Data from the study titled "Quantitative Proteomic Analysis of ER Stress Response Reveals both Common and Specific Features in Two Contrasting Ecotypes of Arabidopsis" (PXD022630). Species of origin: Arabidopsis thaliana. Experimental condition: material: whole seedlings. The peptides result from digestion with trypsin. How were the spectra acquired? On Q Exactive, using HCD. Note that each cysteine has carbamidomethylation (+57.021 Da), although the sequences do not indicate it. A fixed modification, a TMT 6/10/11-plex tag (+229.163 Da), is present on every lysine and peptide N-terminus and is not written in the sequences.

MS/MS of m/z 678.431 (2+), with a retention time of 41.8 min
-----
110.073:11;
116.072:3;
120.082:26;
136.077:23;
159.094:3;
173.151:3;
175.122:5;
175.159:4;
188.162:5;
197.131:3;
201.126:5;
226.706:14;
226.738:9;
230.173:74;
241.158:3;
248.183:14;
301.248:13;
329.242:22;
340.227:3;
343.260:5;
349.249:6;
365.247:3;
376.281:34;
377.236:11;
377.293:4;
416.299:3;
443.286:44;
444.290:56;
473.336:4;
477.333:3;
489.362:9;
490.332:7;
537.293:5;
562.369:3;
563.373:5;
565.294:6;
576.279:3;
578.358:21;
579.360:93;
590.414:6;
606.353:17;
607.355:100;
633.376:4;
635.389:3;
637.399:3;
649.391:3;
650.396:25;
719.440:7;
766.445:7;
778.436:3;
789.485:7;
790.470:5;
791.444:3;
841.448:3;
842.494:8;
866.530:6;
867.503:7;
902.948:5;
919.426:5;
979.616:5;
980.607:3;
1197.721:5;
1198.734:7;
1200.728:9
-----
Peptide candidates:
1. FLFETLK, 0.99
Mods: only the fixed ones | Elemental formula: C61[13C]8H108N10[15N]2O15 | Calculated mass: 1354.8266 Da | Intensity explained: 23% | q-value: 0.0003 | Neutral mass: 1354.847 Da | Order taken from the database: none
Peak identities:
- cleaved tag, 230.17
- y1, 376.28
- imm. F, 120.08
- y2, 489.36
- b5, 867.50
- b4, 766.45
- b2, 490.33
- y5, 866.53
- y3, 590.41
- a1, 349.25
- y6, 979.62
- b3, 637.40
- y6 isotope, 980.61